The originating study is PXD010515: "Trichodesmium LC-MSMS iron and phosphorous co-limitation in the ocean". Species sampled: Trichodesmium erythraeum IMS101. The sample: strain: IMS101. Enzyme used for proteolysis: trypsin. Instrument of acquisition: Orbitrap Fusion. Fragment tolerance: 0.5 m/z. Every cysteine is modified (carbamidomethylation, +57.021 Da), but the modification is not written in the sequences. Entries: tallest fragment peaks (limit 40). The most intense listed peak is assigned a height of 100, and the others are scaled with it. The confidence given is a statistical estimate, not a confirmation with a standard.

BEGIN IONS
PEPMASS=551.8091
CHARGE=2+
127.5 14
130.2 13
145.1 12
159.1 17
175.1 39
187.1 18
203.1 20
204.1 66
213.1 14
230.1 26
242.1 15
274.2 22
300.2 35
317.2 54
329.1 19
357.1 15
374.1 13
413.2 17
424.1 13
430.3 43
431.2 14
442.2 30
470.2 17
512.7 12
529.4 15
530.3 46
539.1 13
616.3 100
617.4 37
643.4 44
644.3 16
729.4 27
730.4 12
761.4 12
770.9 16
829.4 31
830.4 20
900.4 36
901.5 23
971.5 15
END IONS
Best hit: GSDNISVLLGK
Confidence: 0.99
PTMs: none; Calculated monoisotopic mass: 1101.6030 Da; Mass error: +0.6 ppm; Intensity explained: 46%; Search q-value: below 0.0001; Protein match: Na-Ca exchanger/integrin-beta4 (Tery_0666, Q118G9); Residues: 483-493; Protein's organism: Trichodesmium erythraeum; Residues whose order the peaks leave open: G1-S2, D3-N4, G10-K11
Annotation: b2 = 145.1 | y2-17 = 187.1 | y2 = 204.1 | b3-18 = 242.1 | y3 = 317.2 | b4-17 = 357.1 | b4 = 374.1 | y4-17 or y8-18(2+) = 413.2 | y4 = 430.3 | y4 isotope = 431.2 | b5-17 = 470.2 | y5 = 529.4 | y6 = 616.3 | y6 isotope = 617.4 | y7 = 729.4 | y7 isotope = 730.4